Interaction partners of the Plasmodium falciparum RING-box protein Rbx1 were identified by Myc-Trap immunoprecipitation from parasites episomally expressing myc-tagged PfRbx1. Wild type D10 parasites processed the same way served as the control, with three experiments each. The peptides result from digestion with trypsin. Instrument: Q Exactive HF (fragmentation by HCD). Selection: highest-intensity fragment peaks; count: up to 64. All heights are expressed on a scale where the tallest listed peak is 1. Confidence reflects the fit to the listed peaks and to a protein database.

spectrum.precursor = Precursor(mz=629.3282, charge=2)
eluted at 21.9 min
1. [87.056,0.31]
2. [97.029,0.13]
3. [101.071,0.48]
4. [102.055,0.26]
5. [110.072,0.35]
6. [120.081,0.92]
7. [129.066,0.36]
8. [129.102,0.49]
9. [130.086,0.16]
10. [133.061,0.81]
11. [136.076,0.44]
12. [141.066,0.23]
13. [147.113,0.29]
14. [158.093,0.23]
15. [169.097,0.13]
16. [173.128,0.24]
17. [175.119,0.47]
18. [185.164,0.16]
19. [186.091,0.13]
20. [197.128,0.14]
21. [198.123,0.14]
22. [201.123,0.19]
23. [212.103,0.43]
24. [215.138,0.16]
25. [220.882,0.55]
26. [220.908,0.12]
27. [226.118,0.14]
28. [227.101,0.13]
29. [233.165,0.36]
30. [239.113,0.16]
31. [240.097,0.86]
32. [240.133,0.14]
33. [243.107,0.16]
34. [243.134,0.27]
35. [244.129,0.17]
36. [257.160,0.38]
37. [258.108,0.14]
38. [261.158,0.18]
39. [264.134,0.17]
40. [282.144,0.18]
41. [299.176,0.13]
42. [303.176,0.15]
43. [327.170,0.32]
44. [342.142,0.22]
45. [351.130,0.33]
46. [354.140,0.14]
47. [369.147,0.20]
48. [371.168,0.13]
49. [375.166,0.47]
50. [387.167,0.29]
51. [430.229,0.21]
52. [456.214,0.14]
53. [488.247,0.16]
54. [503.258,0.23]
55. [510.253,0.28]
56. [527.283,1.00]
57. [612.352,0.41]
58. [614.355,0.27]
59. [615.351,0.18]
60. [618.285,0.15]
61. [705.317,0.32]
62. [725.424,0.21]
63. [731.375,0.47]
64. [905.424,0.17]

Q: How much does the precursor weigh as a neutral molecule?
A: M = (m/z − 1.00728) × 2 = 1256.642 Da.

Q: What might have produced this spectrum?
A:
1. KDPNYIPPSIN: high

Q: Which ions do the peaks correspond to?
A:
87.056: Imm-N
133.061: y1
136.076: Imm-Y
226.118: b2-18
227.101: b2-17
244.129: b2
264.134: internal PPS-18
282.144: internal PPS
375.166: internal PNY
430.229: y4
488.247: internal PNYI
510.253: y5-17
527.283: y5
618.285: b5
731.375: b6